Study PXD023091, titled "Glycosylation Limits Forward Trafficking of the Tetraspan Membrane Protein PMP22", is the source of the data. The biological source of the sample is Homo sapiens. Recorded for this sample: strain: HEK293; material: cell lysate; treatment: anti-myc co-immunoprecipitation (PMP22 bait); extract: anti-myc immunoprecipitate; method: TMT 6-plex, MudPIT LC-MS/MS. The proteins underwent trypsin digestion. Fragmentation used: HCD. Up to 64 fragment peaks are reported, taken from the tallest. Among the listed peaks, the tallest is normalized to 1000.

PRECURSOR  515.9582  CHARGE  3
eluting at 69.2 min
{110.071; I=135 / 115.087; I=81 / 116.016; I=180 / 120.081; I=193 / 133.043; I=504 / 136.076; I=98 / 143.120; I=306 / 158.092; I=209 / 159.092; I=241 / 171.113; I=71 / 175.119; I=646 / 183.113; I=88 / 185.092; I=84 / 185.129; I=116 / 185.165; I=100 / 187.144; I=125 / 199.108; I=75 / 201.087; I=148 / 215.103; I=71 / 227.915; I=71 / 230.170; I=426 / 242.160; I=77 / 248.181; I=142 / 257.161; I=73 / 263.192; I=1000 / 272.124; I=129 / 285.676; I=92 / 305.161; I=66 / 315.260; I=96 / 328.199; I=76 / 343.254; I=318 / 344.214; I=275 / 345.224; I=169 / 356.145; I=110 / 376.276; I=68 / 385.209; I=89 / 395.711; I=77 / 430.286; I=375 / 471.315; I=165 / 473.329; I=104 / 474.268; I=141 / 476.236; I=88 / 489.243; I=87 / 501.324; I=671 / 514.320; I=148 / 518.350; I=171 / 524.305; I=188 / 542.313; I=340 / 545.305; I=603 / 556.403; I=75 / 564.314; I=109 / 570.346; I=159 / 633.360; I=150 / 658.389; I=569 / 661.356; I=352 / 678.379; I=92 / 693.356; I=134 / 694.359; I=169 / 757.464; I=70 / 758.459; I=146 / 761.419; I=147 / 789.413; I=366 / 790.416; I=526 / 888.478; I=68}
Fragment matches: 175.119: y1 +R, 345.224: y3 +AV, 474.268: y4 +E, 545.305: y5 +A, 658.389: y6 +I, 757.464: y7 +V, 343.254: b1 +[+229.1629]-I, 430.286: b2 +S, 501.324: b3 +A, 661.356: b4 +C[+57.0215], 789.413: b5 +Q, 888.478: b6 +V, 158.092: y1-NH3, 257.161: y2-NH3, 328.199: y3-NH3, 315.260: a1, 473.329: a3, 633.360: a4, 761.419: a5, 272.124: int AEA, 385.209: int IAEA, 133.043: C(cam) immonium, 230.170: intact tag
Sequence: [+229.1629]-ISAC[+57.0215]QVIAEAVR (prob. 0.99)
Error: -1.3 ppm; Explained intensity: 49%; Cleavages seen: 10 of 11; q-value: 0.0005; Observed mass: 1544.853 Da